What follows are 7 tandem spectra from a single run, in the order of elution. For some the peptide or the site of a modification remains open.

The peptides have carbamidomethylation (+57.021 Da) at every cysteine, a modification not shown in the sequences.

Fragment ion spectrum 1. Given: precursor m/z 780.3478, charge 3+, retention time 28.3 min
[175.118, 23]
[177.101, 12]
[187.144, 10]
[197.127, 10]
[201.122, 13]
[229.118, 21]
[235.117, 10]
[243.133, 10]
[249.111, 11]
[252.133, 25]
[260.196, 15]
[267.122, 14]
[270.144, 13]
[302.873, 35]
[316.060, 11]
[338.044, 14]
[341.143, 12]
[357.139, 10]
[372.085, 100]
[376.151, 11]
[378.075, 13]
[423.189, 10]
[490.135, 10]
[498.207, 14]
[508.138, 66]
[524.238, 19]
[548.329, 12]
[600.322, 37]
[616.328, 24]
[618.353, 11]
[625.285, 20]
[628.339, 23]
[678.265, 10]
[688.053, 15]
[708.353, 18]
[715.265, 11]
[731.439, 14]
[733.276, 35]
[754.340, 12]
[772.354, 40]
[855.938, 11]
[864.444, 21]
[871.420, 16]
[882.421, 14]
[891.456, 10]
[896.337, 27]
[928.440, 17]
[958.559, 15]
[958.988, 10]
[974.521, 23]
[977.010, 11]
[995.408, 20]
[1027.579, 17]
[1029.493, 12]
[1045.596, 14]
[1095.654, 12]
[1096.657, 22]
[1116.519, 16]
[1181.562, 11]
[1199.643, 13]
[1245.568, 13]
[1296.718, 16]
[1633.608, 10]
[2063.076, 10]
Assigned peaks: 423.189 -> y3, 524.238 -> y4, 625.285 -> y5, 708.353 -> y6-CH4SO, 715.265 -> b7-H2O, 733.276 -> b7, 754.340 -> y6-H2O, 772.354 -> y6, 864.444 -> y8-CH4SO, 871.420 -> y7, 896.337 -> b8, 928.440 -> y8, 995.408 -> b9, 1029.493 -> y9, 1116.519 -> y10, 1181.562 -> y11-CH4SO, 1245.568 -> y11
Possible peptides:
#1 W[+31.9898]GEAGAEYVVESTGVFTTM[+15.9949]EK (80%)

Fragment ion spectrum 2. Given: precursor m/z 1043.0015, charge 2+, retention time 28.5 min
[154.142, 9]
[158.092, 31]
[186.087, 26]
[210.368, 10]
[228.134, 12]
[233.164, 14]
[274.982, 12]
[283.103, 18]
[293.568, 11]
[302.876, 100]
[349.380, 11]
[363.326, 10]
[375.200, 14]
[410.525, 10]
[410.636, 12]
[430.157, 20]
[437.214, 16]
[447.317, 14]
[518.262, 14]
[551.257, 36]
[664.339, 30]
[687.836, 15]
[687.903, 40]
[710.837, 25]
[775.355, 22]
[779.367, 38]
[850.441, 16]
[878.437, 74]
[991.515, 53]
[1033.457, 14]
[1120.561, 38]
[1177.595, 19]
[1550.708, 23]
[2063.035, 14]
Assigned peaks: 437.214 -> b4, 518.262 -> EQFI internal, 551.257 -> b5, 664.339 -> b6, 779.367 -> b7, 850.441 -> a8, 878.437 -> b8, 991.515 -> b9, 1120.561 -> b10
Possible peptides:
#1 LGEHNIDVLEGGEQFIDAE (90%)
Mods: none; Monoisotopic mass: 2083.9698 Da; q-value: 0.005

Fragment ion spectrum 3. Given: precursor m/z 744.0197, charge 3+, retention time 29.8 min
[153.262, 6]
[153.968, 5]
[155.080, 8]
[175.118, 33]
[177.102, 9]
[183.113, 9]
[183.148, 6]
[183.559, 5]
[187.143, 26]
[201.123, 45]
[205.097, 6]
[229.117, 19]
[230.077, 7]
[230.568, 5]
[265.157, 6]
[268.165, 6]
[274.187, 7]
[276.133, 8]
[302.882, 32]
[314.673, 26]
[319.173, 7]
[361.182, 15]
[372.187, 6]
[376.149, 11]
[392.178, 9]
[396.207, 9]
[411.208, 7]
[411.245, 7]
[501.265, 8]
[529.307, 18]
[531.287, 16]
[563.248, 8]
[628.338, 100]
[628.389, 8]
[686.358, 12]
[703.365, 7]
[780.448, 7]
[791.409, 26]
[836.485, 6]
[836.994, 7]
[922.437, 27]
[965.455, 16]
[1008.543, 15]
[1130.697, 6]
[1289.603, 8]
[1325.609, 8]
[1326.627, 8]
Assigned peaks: 155.080 -> PG internal, 175.118 -> y1, 201.123 -> a2, 229.117 -> b2, 230.077 -> NN[+0.9840] internal, 268.165 -> PGI internal, 314.673 -> y6^2, 361.182 -> y3, 392.178 -> b3, 396.207 -> y7^2, 531.287 -> y5, 628.338 -> y6, 791.409 -> y7, 922.437 -> y8, 1289.603 -> b13-H2O, 1325.609 -> y13
Possible peptides:
#1 DLYANN[+0.9840]VLSGGTTMYPGIADR with an M+1 precursor (45%)
#2 DLYAN[+0.9840]NVLSGGTTMYPGIADR with an M+1 precursor (45%)

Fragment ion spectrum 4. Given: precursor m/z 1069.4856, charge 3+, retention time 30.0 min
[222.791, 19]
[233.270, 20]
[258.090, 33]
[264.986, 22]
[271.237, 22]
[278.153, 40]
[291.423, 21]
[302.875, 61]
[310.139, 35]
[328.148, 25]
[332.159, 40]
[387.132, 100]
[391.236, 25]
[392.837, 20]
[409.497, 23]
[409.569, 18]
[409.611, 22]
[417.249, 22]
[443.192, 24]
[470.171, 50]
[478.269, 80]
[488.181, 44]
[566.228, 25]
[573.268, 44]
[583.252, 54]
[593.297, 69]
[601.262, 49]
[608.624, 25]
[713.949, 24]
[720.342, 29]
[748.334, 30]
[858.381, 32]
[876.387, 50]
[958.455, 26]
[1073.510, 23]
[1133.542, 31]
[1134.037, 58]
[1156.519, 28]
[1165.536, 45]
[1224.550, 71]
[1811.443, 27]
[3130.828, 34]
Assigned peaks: 258.090 -> b2, 278.153 -> y2, 310.139 -> PET-H2O internal, 328.148 -> PET internal, 332.159 -> PSF internal, 387.132 -> b3, 391.236 -> y3, 470.171 -> b4-H2O, 478.269 -> y4, 488.181 -> b4, 573.268 -> a5, 583.252 -> b5-H2O, 593.297 -> y5, 601.262 -> b5, 720.342 -> a6, 748.334 -> b6, 858.381 -> b7-H2O, 876.387 -> b7, 958.455 -> y8, 1133.542 -> y21-CH4SO^2, 1134.037 -> y21-CH4SO^2 13C, 1156.519 -> y21-H2O^2, 1165.536 -> y21^2, 1224.550 -> y10
Possible peptides:
#1 CPETLFQPSFIGM[+15.9949]ESAGIHETTYN[+0.9840]SIMK with an M+1 precursor (90%)
Mods: oxidation on M13 and deamidation on N24; Monoisotopic mass: 3204.4454 Da

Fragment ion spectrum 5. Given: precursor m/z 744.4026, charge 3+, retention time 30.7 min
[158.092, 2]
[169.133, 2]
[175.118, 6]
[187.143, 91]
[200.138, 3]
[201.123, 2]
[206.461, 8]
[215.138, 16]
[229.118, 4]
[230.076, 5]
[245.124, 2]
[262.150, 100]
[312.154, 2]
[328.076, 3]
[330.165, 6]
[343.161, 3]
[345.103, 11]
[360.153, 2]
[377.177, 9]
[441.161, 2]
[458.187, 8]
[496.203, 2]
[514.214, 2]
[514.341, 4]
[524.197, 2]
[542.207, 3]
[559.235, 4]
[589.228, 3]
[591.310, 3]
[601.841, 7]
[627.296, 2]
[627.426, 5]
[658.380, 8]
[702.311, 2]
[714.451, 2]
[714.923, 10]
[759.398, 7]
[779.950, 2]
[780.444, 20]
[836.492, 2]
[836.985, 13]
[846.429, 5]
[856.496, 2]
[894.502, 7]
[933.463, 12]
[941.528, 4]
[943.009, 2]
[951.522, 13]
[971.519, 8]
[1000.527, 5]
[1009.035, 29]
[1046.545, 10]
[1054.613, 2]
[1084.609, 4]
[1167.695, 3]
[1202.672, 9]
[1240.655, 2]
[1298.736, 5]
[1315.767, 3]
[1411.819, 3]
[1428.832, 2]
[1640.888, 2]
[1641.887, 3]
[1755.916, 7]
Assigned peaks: 158.092 -> y1-NH3, 175.118 -> y1, 187.143 -> a2, 201.123 -> LS internal, 215.138 -> b2, 229.118 -> LN[+0.9840] internal, 230.076 -> N[+0.9840]N internal, 312.154 -> b3-H2O, 330.165 -> b3, 343.161 -> LN[+0.9840]N internal, 345.103 -> N[+0.9840]ND internal, 458.187 -> LN[+0.9840]ND internal, 542.207 -> b5-NH3, 559.235 -> b5, 601.841 -> y11^2, 658.380 -> y12^2, 714.923 -> y13^2, 780.444 -> y14^2, 836.985 -> y15^2, 894.502 -> y16^2, 943.009 -> y17-NH3^2, 951.522 -> y17^2, 1000.527 -> y18-NH3^2, 1009.035 -> y18^2, 1202.672 -> y11, 1298.736 -> y12-NH3, 1315.767 -> y12, 1411.819 -> y13-NH3, 1428.832 -> y13
Possible peptides:
#1 TLN[+0.9840]NDIMLIKLSSP[+15.9949]VTLN[+0.9840]AR (90%)
Mods: deamidation on N3, oxidation on P14 and deamidation on N18; Monoisotopic mass: 2230.1879 Da

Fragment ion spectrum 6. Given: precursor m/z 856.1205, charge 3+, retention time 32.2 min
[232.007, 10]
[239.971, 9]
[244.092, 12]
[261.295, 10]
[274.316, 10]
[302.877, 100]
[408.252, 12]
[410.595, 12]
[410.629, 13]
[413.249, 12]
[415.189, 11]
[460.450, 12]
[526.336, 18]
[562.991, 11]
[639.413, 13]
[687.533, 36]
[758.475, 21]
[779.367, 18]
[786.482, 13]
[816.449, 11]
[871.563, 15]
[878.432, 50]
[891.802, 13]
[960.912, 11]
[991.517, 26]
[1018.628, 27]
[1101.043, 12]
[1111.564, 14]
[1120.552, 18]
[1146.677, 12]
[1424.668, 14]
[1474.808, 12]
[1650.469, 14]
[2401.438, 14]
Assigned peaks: 758.475 -> y7, 779.367 -> b7, 871.563 -> y8, 878.432 -> b8, 991.517 -> b9, 1018.628 -> y9, 1120.552 -> b10, 1146.677 -> y10
Possible peptides:
#1 LGEHNIN[+0.9840]VLEGNEQFIDAAKIIK (45%)
#2 LGEHN[+0.9840]INVLEGNEQFIDAAKIIK (40%)
Source protein: trypsin (Prss1, Q9Z1R9); Position in protein: 73-95; Organism: Mus musculus

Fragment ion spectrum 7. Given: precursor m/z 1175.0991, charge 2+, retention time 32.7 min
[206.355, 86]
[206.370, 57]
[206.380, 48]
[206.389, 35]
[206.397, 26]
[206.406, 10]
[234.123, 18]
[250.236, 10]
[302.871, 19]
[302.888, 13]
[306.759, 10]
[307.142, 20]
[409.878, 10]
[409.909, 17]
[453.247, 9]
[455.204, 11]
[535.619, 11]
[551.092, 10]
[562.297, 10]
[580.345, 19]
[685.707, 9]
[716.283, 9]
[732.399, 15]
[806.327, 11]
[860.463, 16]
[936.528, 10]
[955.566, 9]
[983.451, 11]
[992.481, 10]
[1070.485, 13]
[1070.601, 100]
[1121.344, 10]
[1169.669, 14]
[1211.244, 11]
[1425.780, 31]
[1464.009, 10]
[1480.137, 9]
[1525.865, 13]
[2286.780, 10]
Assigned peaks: 307.142 -> y2, 562.297 -> y5, 732.399 -> y7, 860.463 -> y9, 1070.601 -> y11, 1169.669 -> y12, 1425.780 -> y15
Possible peptides:
#1 N[+0.9840]FYGGN[+0.9840]GIVGAQVPLGAGIALACK (65%)
#2 NFYGGN[+0.9840]GIVGAQVPLGAGIALACK with an M+1 precursor (10%)

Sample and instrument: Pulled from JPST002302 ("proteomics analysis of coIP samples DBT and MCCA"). The sample was taken from Mus musculus. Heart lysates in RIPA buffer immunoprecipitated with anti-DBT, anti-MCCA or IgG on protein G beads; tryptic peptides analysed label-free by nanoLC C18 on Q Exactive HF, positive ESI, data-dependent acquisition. The sample: genotype: wild type; treatment: IgG control pull-down. Digestion protease: trypsin. Fragmented using HCD.